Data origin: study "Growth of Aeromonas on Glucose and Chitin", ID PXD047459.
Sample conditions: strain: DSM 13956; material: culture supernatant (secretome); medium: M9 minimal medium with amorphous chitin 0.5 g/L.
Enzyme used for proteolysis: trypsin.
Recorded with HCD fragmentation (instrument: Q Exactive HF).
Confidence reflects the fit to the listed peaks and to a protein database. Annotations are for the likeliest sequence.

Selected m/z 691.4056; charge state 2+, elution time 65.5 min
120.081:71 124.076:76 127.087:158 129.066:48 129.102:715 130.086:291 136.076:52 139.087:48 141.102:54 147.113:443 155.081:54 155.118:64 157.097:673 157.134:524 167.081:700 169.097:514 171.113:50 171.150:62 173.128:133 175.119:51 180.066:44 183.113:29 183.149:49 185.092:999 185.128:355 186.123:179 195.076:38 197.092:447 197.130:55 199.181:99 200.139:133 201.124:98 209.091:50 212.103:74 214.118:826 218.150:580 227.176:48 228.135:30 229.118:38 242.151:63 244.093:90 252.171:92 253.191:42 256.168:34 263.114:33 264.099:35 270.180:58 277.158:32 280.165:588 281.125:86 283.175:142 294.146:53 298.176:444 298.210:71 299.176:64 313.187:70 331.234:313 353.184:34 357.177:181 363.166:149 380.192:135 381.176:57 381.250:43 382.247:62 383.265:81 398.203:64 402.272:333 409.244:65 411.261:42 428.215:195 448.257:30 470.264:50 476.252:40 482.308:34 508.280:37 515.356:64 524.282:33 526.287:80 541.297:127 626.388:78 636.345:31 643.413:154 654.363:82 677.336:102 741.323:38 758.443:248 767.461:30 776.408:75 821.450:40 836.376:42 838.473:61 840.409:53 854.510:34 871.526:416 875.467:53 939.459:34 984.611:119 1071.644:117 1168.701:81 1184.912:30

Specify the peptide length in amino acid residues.
The peptide has 13 residues.

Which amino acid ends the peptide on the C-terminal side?
Lysine, written K.

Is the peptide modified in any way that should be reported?
No, none.

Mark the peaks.
| m/z | ion |
|---|---|
| 147.11 | y1 |
| 218.15 | y2 |
| 331.23 | y3 |
| 402.27 | y4 |
| 515.36 | y5 |
| 643.41 | y6 |
| 758.44 | y7 |
| 871.53 | y8 |
| 984.61 | y9 |
| 1071.64 | y10 |
| 1168.70 | y11 |
| 214.12 | b2 |
| 398.20 | b4 |
| 129.10 | y1-H2O |
| 130.09 | y1-NH3 |
| 200.14 | y2-H2O |
| 201.12 | y2-NH3 |
| 626.39 | y6-NH3 |
| 197.09 | b2-NH3 |
| 294.15 | b3-NH3 |
| 380.19 | b4-H2O |
| 381.18 | b4-NH3 |
| 186.12 | a2 |
| 283.18 | a3 |
| 256.17 | int AIA |
| 280.17 | int PSI-H2O |
| 298.18 | int PSI |
| 298.21 | int IAI |
| 313.19 | int QIA |
| 357.18 | int LDQ |
| 411.26 | int PSIL |
| 428.22 | int DQIA |
| 470.26 | int ILDQ |
| 526.29 | int PSILD |

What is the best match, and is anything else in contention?
1. VNPSILDQIAIAK	99%